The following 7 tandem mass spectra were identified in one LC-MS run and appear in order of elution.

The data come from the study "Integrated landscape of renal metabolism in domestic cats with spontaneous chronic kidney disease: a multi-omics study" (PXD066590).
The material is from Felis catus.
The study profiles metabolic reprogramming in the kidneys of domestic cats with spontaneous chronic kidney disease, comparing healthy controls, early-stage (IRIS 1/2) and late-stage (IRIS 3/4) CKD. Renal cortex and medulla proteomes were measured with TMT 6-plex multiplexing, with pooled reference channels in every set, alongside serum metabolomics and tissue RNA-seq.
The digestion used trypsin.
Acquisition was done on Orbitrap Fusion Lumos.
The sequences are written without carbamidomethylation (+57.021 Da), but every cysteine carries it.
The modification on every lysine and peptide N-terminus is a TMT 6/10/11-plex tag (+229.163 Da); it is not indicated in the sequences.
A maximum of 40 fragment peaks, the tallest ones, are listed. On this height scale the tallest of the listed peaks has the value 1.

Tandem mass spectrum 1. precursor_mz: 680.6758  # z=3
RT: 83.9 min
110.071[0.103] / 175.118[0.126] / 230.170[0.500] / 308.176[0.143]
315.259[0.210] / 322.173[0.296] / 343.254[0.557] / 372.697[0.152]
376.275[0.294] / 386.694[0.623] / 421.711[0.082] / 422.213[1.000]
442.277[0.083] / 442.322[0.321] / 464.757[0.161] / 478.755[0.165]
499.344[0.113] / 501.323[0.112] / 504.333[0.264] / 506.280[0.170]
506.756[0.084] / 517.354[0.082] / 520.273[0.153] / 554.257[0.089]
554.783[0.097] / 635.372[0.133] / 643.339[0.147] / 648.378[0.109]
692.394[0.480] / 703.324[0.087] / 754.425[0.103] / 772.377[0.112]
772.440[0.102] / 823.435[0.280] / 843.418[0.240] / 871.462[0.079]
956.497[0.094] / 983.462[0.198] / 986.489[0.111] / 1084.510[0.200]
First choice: EFHEAITCMGMQK [99%]
Mods: only the fixed ones
Elemental formula: C82[13C]8H144N20[15N]2O25S3
Monoisotopic mass: 2039.0044 Da
Error: +0.6 ppm
Labelled peaks: imm. H 110.071 | whole tag 230.170 | b(3)(2+) 322.173 | y(1) 376.275 | b(4)(2+) 386.694 | b(5)(2+) 422.213 | b(6)(2+) 478.755 | y(2) 504.333 | b(2) 506.280 | b(7)-H2O(2+) 520.273 | y(3) 635.372 | b(3) 643.339 | y(4) 692.394 | b(10)(2+) 703.324 | b(4) 772.377 | y(5) 823.435 | b(5) 843.418 | b(6) 956.497 | y(6) 983.462 | y(7) 1084.510

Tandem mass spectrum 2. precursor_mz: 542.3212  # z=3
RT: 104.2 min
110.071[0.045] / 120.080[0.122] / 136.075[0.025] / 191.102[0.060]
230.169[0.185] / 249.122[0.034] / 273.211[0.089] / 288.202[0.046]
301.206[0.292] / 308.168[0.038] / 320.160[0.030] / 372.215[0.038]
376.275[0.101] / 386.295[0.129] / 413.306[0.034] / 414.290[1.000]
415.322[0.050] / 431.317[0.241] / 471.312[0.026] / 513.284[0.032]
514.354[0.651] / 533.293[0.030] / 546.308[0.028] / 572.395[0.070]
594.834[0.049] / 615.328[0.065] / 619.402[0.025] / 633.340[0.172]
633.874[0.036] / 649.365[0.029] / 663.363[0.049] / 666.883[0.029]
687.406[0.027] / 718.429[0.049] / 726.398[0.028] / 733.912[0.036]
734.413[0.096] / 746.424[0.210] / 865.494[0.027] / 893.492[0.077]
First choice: ELRDYFPVK [90%]
Mods: only the fixed ones
Elemental formula: C71[13C]8H123N15[15N]2O19
Monoisotopic mass: 1623.9390 Da
Error: +1.7 ppm
Labelled peaks: imm. F 120.080 | imm. Y 136.075 | whole tag 230.169 | b(4)(2+) 372.215 | y(1) 376.275 | y(3) 572.395 | y(8)(2+) 633.874 | b(4)-NH3 726.398 | y(5)-NH3 865.494

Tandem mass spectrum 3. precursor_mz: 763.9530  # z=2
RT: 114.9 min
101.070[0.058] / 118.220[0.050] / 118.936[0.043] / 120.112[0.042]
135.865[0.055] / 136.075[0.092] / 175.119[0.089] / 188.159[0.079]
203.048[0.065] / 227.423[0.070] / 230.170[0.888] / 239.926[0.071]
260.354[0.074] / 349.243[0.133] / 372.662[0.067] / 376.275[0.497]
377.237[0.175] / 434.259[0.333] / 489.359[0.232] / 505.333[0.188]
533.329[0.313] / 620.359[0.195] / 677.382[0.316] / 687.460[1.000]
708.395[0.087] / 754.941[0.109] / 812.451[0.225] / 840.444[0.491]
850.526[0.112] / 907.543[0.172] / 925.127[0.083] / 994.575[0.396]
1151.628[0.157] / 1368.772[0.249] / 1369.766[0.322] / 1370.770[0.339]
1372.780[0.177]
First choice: FGVSGYPTIK [99%]
Mods: only the fixed ones
Elemental formula: C67[13C]8H117N13[15N]2O18
Monoisotopic mass: 1525.8910 Da
Error: +0.3 ppm
Labelled peaks: imm. Y 136.075 | whole tag 230.170 | a(1) 349.243 | y(1) 376.275 | b(1) 377.237 | b(2) 434.259 | y(2) 489.359 | a(3) 505.333 | b(3) 533.329 | b(4) 620.359 | b(5) 677.382 | y(4) 687.460 | prec-H2O(2+) 754.941 | a(6) 812.451 | b(6) 840.444 | y(5) 850.526 | y(6) 907.543 | y(7) 994.575 | b(9) 1151.628

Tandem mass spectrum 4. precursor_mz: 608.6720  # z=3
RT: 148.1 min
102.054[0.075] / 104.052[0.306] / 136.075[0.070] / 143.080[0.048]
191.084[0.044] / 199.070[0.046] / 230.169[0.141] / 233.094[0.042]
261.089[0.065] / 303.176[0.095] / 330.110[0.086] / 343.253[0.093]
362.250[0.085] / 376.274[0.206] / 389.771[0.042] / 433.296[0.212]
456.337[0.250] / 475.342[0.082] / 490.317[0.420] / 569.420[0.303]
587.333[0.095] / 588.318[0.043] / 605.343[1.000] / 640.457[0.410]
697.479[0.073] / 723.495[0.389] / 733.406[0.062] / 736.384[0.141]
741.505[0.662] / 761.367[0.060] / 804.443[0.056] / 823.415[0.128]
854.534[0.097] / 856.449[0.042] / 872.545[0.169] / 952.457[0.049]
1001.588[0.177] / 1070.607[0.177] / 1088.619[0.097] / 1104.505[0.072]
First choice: ILYYSSFDVMK [90%]
Mods: only the fixed ones
Elemental formula: C81[13C]8H136N14[15N]2O22S
Monoisotopic mass: 1822.9945 Da
Error: -0.2 ppm
Labelled peaks: imm. M 104.052 | imm. Y 136.075 | whole tag 230.169 | b(1) 343.253 | y(1) 376.274 | b(2) 456.337

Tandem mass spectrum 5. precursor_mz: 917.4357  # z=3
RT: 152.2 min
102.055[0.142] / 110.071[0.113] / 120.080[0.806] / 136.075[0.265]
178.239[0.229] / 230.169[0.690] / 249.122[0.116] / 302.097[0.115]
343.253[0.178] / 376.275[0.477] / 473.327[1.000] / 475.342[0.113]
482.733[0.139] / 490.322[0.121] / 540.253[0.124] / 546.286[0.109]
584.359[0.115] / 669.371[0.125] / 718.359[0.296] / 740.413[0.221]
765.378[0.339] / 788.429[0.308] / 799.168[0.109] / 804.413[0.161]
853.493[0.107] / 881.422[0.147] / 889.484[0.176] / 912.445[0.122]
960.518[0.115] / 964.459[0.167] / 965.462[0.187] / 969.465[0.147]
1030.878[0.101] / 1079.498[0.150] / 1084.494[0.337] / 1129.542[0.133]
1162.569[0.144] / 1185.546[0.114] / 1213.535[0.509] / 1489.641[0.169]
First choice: LFCDFGDEFEVSDATGEEPK [99%]
Mods: only the fixed ones
Elemental formula: C116[13C]8H182N24[15N]2O42S
Monoisotopic mass: 2749.2835 Da
Error: +0.7 ppm
Labelled peaks: imm. E 102.055 | imm. F 120.080 | whole tag 230.169 | int. GDE 302.097 | b(1) 343.253 | y(1) 376.275 | y(2) 473.327 | b(2) 490.322 | y(3)-H2O 584.359 | b(4) 765.378 | y(5) 788.429 | y(6) 889.484 | b(5) 912.445 | y(7) 960.518 | b(6) 969.465 | b(7) 1084.494 | y(9) 1162.569 | a(8) 1185.546 | b(8) 1213.535 | b(10) 1489.641

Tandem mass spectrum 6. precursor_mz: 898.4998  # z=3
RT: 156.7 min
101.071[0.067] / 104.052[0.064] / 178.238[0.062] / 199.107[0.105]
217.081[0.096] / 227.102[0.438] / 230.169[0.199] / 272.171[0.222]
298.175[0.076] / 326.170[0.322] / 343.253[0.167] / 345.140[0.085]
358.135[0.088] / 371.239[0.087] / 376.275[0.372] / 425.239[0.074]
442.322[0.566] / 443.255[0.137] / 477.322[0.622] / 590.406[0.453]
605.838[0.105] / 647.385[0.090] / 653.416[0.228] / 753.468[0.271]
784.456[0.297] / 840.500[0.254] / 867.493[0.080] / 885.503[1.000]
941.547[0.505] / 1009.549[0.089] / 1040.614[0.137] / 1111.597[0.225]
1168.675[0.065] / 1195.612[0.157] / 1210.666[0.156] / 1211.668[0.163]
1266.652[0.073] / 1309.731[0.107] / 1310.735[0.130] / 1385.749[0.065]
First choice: LVPNMTPEVVSEQVTSYLTK [99%]
Mods: only the fixed ones
Elemental formula: C115[13C]8H203N25[15N]2O37S
Monoisotopic mass: 2692.4763 Da
Error: +0.5 ppm
Labelled peaks: imm. Q 101.071 | imm. M 104.052 | int. TP 199.107 | int. SE 217.081 | int. PE 227.102 | whole tag 230.169 | int. PEV 326.170 | b(1) 343.253 | int. SEQ 345.140 | y(1) 376.275 | int. PEVV 425.239 | b(2) 442.322 | y(2) 477.322 | y(3) 590.406 | b(4) 653.416 | y(4) 753.468 | b(5) 784.456 | y(5) 840.500 | b(6)-H2O 867.493 | b(6) 885.503 | y(6) 941.547 | y(7) 1040.614 | b(8) 1111.597 | y(8) 1168.675 | b(9) 1210.666 | b(9) iso1 1211.668 | b(10) 1309.731 | b(10) iso1 1310.735

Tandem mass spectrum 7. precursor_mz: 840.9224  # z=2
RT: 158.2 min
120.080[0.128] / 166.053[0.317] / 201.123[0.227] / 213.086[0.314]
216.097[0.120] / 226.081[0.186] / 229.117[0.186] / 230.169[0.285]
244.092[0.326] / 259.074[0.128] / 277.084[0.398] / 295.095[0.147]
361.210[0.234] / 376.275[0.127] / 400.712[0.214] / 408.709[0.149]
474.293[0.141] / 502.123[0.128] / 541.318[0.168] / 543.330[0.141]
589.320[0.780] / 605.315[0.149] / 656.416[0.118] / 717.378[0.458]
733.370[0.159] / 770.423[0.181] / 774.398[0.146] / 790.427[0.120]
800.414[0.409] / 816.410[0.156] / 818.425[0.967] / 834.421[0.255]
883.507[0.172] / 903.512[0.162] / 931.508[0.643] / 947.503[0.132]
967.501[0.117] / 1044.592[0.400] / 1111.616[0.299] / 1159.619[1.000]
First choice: MLDQTLLDLNEM(ox) [99%]
Mods: oxidation on M12
Elemental formula: C68[13C]4H122N15[15N]O25S2
Monoisotopic mass: 1679.8313 Da
Error: -0.6 ppm
Labelled peaks: y(1) 166.053 | int. LD-CO 201.123 | int. DQ-CO 216.097 | int. LD 229.117 | whole tag 230.169 | int. DQ 244.092 | y(2)-H2O 277.084 | y(2) 295.095 | b(1) 361.210 | b(2) 474.293 | b(3) 589.320 | b(4) 717.378 | a(5) 790.427 | b(5)-H2O 800.414 | b(5) 818.425 | a(6) 903.512 | b(6) 931.508 | b(7) 1044.592 | b(8) 1159.619